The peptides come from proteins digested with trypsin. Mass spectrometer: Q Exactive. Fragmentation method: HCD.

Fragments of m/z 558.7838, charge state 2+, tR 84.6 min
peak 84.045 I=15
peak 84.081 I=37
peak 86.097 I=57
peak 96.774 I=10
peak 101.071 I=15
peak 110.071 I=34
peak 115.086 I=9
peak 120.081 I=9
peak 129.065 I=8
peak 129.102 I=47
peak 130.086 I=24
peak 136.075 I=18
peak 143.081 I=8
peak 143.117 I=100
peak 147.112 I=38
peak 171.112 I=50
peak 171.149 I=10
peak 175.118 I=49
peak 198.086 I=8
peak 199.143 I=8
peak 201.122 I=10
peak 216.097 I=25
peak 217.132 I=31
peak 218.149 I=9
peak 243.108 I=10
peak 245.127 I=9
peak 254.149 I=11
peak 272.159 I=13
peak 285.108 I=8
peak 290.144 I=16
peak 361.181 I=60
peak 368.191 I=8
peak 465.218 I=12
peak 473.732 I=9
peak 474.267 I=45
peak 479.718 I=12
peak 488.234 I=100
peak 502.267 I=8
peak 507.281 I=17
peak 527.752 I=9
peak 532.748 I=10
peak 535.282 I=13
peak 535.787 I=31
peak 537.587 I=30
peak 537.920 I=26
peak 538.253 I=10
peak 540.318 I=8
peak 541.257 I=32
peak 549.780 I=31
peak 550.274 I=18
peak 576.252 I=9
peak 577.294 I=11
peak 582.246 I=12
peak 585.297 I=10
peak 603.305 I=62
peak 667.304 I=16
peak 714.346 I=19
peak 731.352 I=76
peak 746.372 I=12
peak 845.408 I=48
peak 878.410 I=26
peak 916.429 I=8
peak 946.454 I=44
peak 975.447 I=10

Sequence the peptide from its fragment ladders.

Precursor record: m/z 558.7838 | charge 2+ | neutral mass 1115.553 Da.

y series, read from the C-terminus, starting from water plus a proton (19.018):
y1 175.118: +156.100 = R
y2 290.144: +115.026 = D
y3 361.181: +71.037 = A
y4 474.267: +113.086 = L/I
y5 603.305: +129.038 = E
y7 845.408: +242.103 = a gap (could be N + Q, in either order)
y8 946.454: +101.046 = T
Taking the last y ion from MH+ leaves 170.11 = a gap (could be A + V, or G + L/I, in either order)

Starting from a proton (1.007), the b series reads from the N-terminus:
b2 171.112: +170.105 = a gap (could be A + V, or G + L/I, in either order)
b3 272.159: +101.047 = T

Together the steps give [170.105 Da]T[242.103 Da]ELADR, with each open stretch written as its mass. Mass does not tell L from I, so L stands for either.

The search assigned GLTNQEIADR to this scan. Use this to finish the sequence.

170.105 = GL (calculated 170.106)
242.103 = NQ (calculated 242.102)
The whole peptide comes to 1115.557 Da, against 1115.553 measured.

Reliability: very strong, 99%
Assignments: y1 (175.12), y2 (290.14), y3 (361.18), y4 (474.27), y5 (603.31), y7 (845.41), y8 (946.45), y8 2+ (473.73), b2 (171.11), b3 (272.16), y5-H2O (585.30), y8-NH3 2+ (465.22), b3-H2O (254.15), b4-H2O (368.19), a2 (143.12), precursor-H2O 2+ (549.78), precursor-NH3 2+ (550.27), TN-H2O internal (198.09), TN internal (216.10), NQ internal (243.11), immonium E-H2O (84.05), immonium L/I (86.10), immonium Q (101.07)